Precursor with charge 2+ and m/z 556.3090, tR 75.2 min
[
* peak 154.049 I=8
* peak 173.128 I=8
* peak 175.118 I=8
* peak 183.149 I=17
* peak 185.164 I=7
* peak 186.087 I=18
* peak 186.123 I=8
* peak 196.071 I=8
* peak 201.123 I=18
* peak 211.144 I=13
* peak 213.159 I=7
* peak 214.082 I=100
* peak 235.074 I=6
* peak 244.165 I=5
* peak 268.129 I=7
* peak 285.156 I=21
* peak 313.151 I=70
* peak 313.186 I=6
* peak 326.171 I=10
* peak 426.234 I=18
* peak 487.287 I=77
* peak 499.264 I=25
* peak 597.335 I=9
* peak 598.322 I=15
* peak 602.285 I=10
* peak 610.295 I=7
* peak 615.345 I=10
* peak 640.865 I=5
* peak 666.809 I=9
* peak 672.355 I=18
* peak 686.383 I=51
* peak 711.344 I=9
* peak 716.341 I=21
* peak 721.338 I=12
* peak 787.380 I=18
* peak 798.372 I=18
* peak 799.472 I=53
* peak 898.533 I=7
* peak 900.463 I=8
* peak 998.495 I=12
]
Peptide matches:
- (fo)-GQVLAQPGSVK: fairly high
Modified residues: formylation on the N-terminus
Chemical formula: C48H82N14O16
Theoretical neutral mass: 1110.6033 Da
Precursor mass error: +0.1 ppm
Intensity explained: 63%
From protein: Elongation factor Tu (tufA, O66429)
Residues: 300-310
Measured neutral mass: 1110.603 Da
Order taken from the database: G1-Q2, P7-K11
Assignments: 185.164 VL-CO internal, 186.087 a(2), 196.071 b(2)-H2O, 213.159 VL internal, 214.082 b(2), 285.156 a(3), 313.151 b(3), 313.186 LAQ internal, 426.234 b(4), 487.287 y(5), 597.335 y(6)-H2O, 598.322 y(6)-NH3, 615.345 y(6), 686.383 y(7), 799.472 y(8), 898.533 y(9)

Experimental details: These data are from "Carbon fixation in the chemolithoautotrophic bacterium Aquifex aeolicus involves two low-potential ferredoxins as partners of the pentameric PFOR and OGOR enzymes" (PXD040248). The sample originates from Aquifex aeolicus. Protease for the digest: trypsin. Mass spectrometer Q Exactive, fragmentation HCD.